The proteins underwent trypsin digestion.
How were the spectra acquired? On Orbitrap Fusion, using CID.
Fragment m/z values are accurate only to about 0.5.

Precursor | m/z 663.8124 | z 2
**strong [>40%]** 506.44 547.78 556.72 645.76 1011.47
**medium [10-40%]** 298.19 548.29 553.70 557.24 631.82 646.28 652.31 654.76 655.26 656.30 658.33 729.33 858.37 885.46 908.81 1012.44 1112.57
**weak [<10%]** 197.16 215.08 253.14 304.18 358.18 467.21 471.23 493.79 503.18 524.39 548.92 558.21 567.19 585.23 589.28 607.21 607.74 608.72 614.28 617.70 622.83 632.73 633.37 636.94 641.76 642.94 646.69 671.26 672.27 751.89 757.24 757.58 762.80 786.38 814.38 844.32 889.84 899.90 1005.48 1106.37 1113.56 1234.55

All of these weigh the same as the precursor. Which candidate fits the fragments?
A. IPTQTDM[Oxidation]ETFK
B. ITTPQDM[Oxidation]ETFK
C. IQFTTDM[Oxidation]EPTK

Pick B, ITTPQDM[Oxidation]ETFK. How many b and y ions match? 5 for A, 10 for B and 1 for C.

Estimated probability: 99%
Matched peaks:
y5 671.26
y8 1011.47
y8++ 506.44
y9 1112.57
y9++ 556.72
b2 215.08
y9-H2O++ 547.78
b2-H2O 197.16
b3-H2O 298.19
a9 1005.48
precursor-H2O++ 654.76
y5 isotope 672.27
y8 isotope 1012.44
y9 isotope 1113.56